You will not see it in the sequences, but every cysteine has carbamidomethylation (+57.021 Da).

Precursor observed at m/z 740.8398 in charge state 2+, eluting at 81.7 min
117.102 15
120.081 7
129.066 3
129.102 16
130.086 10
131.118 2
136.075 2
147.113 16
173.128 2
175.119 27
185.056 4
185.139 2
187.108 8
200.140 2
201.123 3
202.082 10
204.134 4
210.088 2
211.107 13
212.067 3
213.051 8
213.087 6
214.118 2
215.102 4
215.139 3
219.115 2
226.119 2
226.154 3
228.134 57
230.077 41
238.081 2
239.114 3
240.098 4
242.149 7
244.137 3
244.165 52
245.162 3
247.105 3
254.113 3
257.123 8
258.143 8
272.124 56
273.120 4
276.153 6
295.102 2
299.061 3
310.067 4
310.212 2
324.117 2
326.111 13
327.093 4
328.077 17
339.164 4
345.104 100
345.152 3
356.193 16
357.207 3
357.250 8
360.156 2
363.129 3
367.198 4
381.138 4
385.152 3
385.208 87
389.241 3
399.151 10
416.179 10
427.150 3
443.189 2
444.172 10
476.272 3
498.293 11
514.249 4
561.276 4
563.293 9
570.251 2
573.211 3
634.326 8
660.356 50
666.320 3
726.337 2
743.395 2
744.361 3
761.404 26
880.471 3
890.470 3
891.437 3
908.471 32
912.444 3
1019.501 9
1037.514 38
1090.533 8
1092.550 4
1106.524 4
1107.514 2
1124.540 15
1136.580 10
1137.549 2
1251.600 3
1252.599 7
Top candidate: DNDVEFTPSSIEK 90%
Modified residues: none
Elemental formula: C63H97N15O26
Mass error: -5.3 ppm
Matched intensity: 60%
Cleavages seen: 10 of 12
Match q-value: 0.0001
Order not fixed by the main ion series: D1-N2, P8-S9
Identified fragments: 120.08 is imm F, 129.10 is y1-18, 130.09 is y1-17, 147.11 is y1, 173.13 is int(SI-28), 187.11 is int(DV-28), 201.12 is int(SI), 202.08 is a2, 212.07 is b2-18, 213.05 is b2-17, 215.10 is int(DV), 230.08 is b2, 254.11 is int(PSS-18), 258.14 is y2-18, 272.12 is int(PSS), 276.15 is y2, 327.09 is b3-18, 328.08 is b3-17, 345.10 is b3, 385.21 is int(PSSI), 389.24 is y3, 416.18 is a4, 427.15 is b4-17, 444.17 is b4, 476.27 is y4, 514.25 is int(PSSIE), 573.21 is b5, 660.36 is y6, 743.40 is y7-18, 761.40 is y7, 890.47 is y8-18, 891.44 is y8-17, 908.47 is y8, 1019.50 is y9-18, 1037.51 is y9, 1136.58 is y10, 1251.60 is y11

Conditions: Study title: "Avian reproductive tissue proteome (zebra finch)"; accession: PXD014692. The sample is from Taeniopygia guttata. Experimental condition: run type: fraction series; extract: RIPA buffer protein extract, SDS-PAGE in-gel tryptic digest. The protease here was trypsin. Precursors were fragmented using HCD; instrument: Q Exactive.